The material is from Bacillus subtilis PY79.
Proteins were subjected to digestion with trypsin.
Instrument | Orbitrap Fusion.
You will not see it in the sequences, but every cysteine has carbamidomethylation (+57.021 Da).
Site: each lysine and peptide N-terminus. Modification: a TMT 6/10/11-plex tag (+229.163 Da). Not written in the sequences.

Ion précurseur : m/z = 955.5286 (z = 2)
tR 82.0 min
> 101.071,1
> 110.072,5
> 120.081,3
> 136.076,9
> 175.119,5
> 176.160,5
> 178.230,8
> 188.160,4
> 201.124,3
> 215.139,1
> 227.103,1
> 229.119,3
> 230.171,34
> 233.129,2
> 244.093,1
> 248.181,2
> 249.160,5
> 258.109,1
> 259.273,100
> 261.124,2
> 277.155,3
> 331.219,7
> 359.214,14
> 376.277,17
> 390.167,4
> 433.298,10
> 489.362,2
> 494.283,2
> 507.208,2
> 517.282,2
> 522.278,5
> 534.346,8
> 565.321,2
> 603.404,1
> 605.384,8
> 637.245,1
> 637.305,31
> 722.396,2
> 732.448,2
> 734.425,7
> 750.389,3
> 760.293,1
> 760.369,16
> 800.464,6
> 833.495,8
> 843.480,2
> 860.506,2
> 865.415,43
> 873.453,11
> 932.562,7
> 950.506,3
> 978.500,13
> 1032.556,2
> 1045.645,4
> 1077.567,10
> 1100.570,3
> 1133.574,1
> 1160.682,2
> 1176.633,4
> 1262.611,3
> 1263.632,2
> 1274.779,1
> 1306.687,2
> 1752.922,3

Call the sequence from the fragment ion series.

Precursor m/z 955.5286 at 2+ works out to 1909.043 Da neutral mass.

y series, read from the C-terminus, starting from water plus a proton (19.018):
y1 376.277: +357.259 = K(+229.16)
y2 433.298: +57.021 = G
y3 534.346: +101.048 = T
y4 605.384: +71.038 = A
y5 734.425: +129.041 = E
y6 833.495: +99.070 = V
y7 932.562: +99.067 = V
y8 1045.645: +113.083 = L/I
y9 1160.682: +115.037 = D
From the last y ion up to MH+: 749.37 = residues not identified by this step

Start at 1.007 (a proton) and follow the b series from the N-terminus:
b1 359.214: +358.207 = E with the terminal +229.16
b2 522.278: +163.064 = Y
b3 637.305: +115.027 = D
b4 750.389: +113.084 = L/I
b5 865.415: +115.026 = D
b6 978.500: +113.085 = L/I
b7 1077.567: +99.067 = V
b8 1176.633: +99.066 = V

Sequence matched: EYDIDIVVEATGK (theoretical mass 1909.045 Da). The ladders do not distinguish L from I.

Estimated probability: 99%
What each peak is: y1 376.277 | y2 433.298 | y3 534.346 | y4 605.384 | y5 734.425 | y6 833.495 | y7 932.562 | y8 1045.645 | y9 1160.682 | b1 359.214 | b2 522.278 | b3 637.305 | b4 750.389 | b5 865.415 | b6 978.500 | b7 1077.567 | b8 1176.633 | a1 331.219 | a2 494.283 | a4 722.396 | a6 950.506 | internal DI-CO 201.124 | internal DI 229.119 | internal YDID 507.208 | Imm-Y 136.076 | cleaved tag 230.171